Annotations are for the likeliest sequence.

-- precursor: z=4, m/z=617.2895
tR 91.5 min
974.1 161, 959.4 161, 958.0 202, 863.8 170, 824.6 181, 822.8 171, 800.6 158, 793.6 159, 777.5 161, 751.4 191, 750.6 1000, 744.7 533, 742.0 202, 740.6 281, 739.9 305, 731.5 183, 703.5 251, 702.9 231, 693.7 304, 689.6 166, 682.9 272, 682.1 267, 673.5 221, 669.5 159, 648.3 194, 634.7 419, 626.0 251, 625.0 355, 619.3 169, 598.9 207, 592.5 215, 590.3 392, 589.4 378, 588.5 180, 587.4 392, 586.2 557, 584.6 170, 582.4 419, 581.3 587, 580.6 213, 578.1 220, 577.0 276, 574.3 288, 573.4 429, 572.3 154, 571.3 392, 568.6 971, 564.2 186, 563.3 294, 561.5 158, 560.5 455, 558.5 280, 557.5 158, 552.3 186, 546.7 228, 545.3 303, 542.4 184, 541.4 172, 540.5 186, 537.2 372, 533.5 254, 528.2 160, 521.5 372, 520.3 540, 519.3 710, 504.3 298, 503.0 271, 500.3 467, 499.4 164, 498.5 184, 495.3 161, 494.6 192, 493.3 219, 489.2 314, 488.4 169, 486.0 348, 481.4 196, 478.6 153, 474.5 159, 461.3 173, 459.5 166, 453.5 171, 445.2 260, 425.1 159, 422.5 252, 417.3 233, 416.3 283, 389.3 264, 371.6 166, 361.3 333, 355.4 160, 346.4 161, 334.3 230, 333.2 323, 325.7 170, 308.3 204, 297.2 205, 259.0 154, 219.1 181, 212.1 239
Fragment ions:
| m/z | ion |
|---|---|
| 333.2 | y(3) |
| 519.3 | y(5) |
| 590.3 | y(6) |
| 568.6 | y(10)(2+) |
| 625.0 | y(11)(2+) |
| 750.6 | y(13)(2+) |
| 974.1 | y(17)(2+) |
| 219.1 | b(2) |
| 389.3 | b(4) |
| 739.9 | b(13)(2+) |
| 445.2 | y(4)-NH3 |
| 693.7 | y(12)(2+) or y(18)(3+) |
Call: AM[Oxidation]GIMNSFVNDIFERIAGEASR, carrying a sodium ion in place of a proton (+21.982 Da) at an undetermined site
P(correct): 0.75
Other candidates: AMGIM[Oxidation]NSFVNDIFERIAGEASR + a sodium ion in place of a proton (+21.982 Da) (site open), probability 0.10
Observed mass: 2465.129 Da

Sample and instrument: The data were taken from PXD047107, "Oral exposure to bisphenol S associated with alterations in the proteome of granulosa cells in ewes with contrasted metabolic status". Species of origin: Ovis aries. Experimental condition: strain: Ile-de-France; material: granulosa cells from preovulatory follicles; fraction: gel band 4. The proteins were cleaved with trypsin. MS used: LTQ Orbitrap Velos. Fragment masses are of low resolution, good to about 0.5 m/z.